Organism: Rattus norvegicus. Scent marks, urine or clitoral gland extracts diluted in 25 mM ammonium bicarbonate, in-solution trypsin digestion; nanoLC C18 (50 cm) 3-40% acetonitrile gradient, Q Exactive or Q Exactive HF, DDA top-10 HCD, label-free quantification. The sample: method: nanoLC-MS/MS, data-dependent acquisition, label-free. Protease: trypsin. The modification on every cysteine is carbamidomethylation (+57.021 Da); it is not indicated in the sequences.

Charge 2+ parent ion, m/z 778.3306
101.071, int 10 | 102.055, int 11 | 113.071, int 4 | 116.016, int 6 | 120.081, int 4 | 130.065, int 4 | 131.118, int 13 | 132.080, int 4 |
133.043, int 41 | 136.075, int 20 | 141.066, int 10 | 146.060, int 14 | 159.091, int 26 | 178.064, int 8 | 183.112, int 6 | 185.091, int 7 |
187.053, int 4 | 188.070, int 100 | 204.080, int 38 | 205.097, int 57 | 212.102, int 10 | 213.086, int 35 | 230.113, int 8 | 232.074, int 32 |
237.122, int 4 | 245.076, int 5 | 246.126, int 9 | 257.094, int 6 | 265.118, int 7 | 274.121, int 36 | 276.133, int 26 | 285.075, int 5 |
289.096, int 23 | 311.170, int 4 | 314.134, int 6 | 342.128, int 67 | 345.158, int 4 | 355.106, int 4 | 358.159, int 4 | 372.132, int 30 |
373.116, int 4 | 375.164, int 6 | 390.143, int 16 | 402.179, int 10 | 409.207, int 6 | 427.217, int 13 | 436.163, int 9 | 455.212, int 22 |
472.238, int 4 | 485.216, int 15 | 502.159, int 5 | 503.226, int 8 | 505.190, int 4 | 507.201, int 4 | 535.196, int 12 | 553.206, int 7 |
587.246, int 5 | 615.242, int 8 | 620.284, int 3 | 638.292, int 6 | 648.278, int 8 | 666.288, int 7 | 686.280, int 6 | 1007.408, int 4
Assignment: ICQTYPDEICAW
How sure: 99%
Modified residues: only the fixed ones; Molecular formula: C68H98N16O22S2; Monoisotopic mass: 1554.6483 Da; Mass error: -1.1 ppm; Share of listed intensity explained: 52%; Bonds covered: 8 of 11; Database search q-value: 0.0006; Measured neutral mass: 1554.647 Da; Residues whose order the peaks leave open: I1-C2, P6-E8
Fragment assignments:
101.071 → imm Q
102.055 → imm E
133.043 → imm C(cam)
136.075 → imm Y
159.091 → imm W
205.097 → y(1)+
246.126 → a(2)+
274.121 → b(2)+
276.133 → y(2)+
342.128 → int(PDE)
345.158 → int(ICA)
358.159 → int(DEI)
372.132 → int(CQT-H2O)
390.143 → int(CQT)
402.179 → b(3)+
436.163 → y(3)+
455.212 → int(PDEI)
485.216 → b(4)-H2O+
503.226 → b(4)+
505.190 → int(YPDE)
553.206 → int(CQTY)
615.242 → int(PDEIC)
638.292 → a(5)+
648.278 → b(5)-H2O+
666.288 → b(5)+
686.280 → int(PDEICA)
1007.408 → b(8)+